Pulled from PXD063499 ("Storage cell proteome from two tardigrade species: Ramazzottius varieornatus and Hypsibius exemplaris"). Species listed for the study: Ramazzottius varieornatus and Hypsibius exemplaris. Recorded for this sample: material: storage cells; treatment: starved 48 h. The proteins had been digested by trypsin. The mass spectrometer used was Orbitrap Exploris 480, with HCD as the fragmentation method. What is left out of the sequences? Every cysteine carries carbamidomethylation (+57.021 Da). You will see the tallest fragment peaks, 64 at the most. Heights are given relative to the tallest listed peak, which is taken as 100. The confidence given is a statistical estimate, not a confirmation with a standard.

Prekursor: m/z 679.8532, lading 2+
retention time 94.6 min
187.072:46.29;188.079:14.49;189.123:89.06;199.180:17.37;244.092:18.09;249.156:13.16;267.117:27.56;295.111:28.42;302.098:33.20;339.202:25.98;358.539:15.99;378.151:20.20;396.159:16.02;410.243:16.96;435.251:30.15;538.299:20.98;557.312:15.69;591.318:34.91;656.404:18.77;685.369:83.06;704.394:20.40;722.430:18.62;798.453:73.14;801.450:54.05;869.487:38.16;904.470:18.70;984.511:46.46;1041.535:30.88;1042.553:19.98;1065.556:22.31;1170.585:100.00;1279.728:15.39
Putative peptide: FPIQAQIADGEVA
Confidence: firm
Elemental formula: C61H95N15O20
Calculated mass: 1357.6878 Da
Error: +3.0 ppm
Explained intensity: 61%
Bonds covered: 7 of 12
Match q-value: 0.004
From protein: Vitellogenin domain-containing protein (RvY_01091-1, A0A1D1UL60)
Precursor neutral mass: 1357.692 Da
Peptide ends: one end was not made by the enzyme
Order taken from the database: F1-A5, V12-A13
Peak identities: 187.072 [int. AD]; 189.123 [y2]; 244.092 [int. ADG]; 302.098 [int. DGE]; 339.202 [int. PIQ]; 410.243 [int. PIQA]; 538.299 [int. PIQAQ]; 557.312 [b5]; 685.369 [b6]; 798.453 [b7]; 869.487 [b8]; 984.511 [b9]; 1041.535 [b10]; 1170.585 [b11]